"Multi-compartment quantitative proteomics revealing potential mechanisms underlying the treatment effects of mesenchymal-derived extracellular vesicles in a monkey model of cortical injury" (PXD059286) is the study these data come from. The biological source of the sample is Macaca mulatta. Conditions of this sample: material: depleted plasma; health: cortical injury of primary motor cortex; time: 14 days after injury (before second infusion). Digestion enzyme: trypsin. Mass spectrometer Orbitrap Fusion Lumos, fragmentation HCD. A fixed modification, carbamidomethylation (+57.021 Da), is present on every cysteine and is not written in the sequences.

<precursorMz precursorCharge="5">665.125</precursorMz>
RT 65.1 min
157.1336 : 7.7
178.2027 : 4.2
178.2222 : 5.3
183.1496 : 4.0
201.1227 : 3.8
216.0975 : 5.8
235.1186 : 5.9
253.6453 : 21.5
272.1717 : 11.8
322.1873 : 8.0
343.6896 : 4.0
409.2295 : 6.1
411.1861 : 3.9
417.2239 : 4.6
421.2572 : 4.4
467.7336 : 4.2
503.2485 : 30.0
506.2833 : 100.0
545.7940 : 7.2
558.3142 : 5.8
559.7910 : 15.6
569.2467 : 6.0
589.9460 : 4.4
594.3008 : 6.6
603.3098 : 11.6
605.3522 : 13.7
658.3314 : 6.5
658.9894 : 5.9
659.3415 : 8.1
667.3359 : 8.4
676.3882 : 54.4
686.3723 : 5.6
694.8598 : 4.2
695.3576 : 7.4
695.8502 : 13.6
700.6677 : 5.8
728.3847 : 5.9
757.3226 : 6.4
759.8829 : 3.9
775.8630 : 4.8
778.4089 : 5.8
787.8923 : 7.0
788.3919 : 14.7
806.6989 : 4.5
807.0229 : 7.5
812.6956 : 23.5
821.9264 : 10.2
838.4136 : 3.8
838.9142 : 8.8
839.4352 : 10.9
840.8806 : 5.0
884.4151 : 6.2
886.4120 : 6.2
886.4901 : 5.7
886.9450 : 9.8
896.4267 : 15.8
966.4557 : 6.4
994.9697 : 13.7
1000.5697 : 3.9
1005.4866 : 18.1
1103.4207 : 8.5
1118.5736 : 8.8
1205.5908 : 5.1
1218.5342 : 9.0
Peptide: AIHVHQFGDLSQGCESTGPHYNPLAVPHPR
Confidence: high
PTMs: only the fixed ones
Calculated mass: 3320.5898 Da
Explained intensity: 69%
Bond coverage: 20 of 29
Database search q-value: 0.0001
Species: Macaca mulatta
Fragment annotation:
- 157.1336: a2+
- 201.1227: int(LS)
- 216.0975: int(SQ)
- 235.1186: int(PH)
- 253.6453: y4++
- 272.1717: y2+
- 322.1873: b3+
- 343.6896: b6++
- 409.2295: y3+
- 417.2239: b7++
- 421.2572: b4+
- 503.2485: b9++
- 506.2833: y4+
- 558.3142: b5+
- 559.7910: b10++
- 594.3008: b11-H2O++
- 603.3098: b11++
- 605.3522: y5+
- 658.3314: b12-H2O++
- 667.3359: b12++
- 676.3882: y6+
- 686.3723: b6+
- 695.8502: b13++
- 775.8630: b14++
- 778.4089: y14++
- 812.6956: b22+++
- 821.9264: y15++
- 966.4557: y17++
- 994.9697: y18++
- 1000.5697: y9+
- 1005.4866: b9+
- 1118.5736: b10+
- 1218.5342: b22++